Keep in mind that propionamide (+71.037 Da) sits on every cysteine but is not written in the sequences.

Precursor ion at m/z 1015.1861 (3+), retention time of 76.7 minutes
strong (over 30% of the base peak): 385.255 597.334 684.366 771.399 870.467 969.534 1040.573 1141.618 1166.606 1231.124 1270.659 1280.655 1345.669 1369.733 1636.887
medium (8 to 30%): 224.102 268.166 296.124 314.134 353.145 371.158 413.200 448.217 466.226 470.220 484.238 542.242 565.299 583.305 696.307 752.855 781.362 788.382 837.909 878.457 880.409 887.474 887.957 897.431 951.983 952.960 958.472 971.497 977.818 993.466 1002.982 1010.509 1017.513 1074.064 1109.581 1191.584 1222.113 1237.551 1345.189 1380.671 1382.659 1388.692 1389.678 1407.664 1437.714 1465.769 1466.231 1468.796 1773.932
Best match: IGPSEVENALMEHPAVVETAVVSSPDPIR
Certainty: 99%
Modified residues: none
Elemental formula: C132H215N35O45S
Mass error: +1.1 ppm
Explained intensity: 78%
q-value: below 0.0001
Residues the ladder does not order: I1-P3, M11-E12, P25-D26, P27-R29
Peak annotations: 268.166 [b3]; 296.124 [int PSE-H2O]; 314.134 [int PSE]; 371.158 [int GPSE]; 385.255 [y3]; 413.200 [int PSEV]; 466.226 [b5-H2O]; 484.238 [b5]; 542.242 [int PSEVE]; 565.299 [b6-H2O]; 583.305 [b6]; 597.334 [y5]; 684.366 [y6]; 752.855 [b14++]; 771.399 [y7]; 788.382 [b15++]; 837.909 [b16++]; 870.467 [y8]; 880.409 [b9-NH3]; 887.474 [y17++]; 897.431 [b9]; 969.534 [y9]; 1010.509 [b10]; 1017.513 [y19++]; 1040.573 [y10]; 1074.064 [y20++]; 1109.581 [y21++]; 1141.618 [y11]; 1166.606 [y22++]; 1222.113 [y23-H2O++]; 1231.124 [y23++]; 1270.659 [y12]; 1280.655 [y24++]; 1345.189 [y25++]; 1369.733 [y13]; 1388.692 [y26++]; 1407.664 [b13]; 1468.796 [y14]; 1636.887 [y16]; 1773.932 [y17]

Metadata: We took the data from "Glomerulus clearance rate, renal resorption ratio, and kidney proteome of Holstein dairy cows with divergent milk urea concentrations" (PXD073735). Sample from Bos taurus. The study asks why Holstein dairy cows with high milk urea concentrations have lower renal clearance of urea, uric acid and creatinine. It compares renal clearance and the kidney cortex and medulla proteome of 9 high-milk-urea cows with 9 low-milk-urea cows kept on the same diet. The proteins were cleaved with trypsin. Instrument | Q Exactive HF.